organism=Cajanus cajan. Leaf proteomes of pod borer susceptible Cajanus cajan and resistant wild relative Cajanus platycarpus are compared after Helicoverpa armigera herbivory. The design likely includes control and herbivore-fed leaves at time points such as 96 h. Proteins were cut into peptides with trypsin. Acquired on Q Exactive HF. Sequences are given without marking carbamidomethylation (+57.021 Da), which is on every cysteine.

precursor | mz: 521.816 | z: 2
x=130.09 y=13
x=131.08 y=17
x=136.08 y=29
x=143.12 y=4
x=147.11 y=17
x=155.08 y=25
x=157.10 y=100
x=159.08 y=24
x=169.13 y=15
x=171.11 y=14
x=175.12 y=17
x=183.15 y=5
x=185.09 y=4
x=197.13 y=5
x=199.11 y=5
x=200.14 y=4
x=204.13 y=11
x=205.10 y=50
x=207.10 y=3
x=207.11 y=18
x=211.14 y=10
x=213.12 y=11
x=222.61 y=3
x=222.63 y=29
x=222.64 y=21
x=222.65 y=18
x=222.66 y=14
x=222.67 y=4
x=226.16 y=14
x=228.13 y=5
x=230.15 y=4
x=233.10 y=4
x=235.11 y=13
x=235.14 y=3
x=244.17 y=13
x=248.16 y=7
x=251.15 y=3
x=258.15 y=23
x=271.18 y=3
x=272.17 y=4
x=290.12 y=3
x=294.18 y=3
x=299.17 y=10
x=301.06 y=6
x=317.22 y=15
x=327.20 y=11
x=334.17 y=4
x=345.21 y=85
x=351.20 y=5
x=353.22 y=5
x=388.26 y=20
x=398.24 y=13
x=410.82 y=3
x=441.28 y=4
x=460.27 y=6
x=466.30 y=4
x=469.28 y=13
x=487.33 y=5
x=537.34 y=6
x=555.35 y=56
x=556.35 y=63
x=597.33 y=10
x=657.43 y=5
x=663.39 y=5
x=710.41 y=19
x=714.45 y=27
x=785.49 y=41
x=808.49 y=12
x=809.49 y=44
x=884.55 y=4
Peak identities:
147.11 → y(1)+
204.13 → y(2)+
317.22 → y(3)+
388.26 → y(4)+
487.33 → y(5)+
657.43 → y(7)+
714.45 → y(8)+
785.49 → y(9)+
884.55 → y(10)+
159.08 → b(2)+
258.15 → b(3)+
130.09 → y(1)-NH3+
131.08 → a(2)+
230.15 → a(3)+
228.13 → internal-VAG
299.17 → internal-AVAG
327.20 → internal-GGIV
Possible peptides:
1. SAVAGGIVALGK	secure, 99%
Formula: C46H83N13O14; Intensity explained: 23%; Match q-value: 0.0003; Protein match: FAD synthase (KK1_008422, A0A151TQ72); Taxon: Cajanus cajan; Precursor neutral mass: 1041.617 Da; Residues the ladder does not order: S1-A2, G6-I7